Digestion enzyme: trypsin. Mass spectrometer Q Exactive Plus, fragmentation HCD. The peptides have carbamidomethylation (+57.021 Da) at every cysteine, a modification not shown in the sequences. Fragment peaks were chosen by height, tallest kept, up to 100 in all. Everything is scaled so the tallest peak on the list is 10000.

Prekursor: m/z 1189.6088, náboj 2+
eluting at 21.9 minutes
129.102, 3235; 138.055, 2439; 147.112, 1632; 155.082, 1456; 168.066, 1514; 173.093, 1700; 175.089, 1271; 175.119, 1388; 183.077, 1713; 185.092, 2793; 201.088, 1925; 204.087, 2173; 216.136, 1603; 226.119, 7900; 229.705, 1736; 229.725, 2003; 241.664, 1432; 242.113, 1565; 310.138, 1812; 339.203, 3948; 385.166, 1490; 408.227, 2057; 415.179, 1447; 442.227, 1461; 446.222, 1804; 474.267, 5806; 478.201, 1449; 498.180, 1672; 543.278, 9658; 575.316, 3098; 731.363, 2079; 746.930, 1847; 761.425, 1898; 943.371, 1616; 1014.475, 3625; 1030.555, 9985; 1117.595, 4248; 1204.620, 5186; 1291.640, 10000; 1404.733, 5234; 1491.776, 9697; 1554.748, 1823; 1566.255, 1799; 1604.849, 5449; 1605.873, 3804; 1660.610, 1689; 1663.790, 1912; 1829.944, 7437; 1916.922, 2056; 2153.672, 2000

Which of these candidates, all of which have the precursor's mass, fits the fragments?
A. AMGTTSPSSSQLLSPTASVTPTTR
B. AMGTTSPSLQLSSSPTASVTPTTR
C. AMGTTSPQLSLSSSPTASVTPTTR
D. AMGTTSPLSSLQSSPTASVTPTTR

AMGTTSPQLSLSSSPTASVTPTTR, listed as C. The b and y ions that match come to 7 for A, 10 for B, 12 for C and 8 for D.

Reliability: 90%
Annotation:
* 175.119 = y1
* 474.267 = y4
* 575.316 = y5
* 761.425 = y7
* 1030.555 = y10
* 1117.595 = y11
* 1204.620 = y12
* 1291.640 = y13
* 1404.733 = y14
* 1491.776 = y15
* 1604.849 = y16
* 1829.944 = y18
* 175.089 = a2
* 155.082 = int. TA-18
* 173.093 = int. TA
* 185.092 = int. SP
* 226.119 = int. PQ
* 339.203 = int. PQL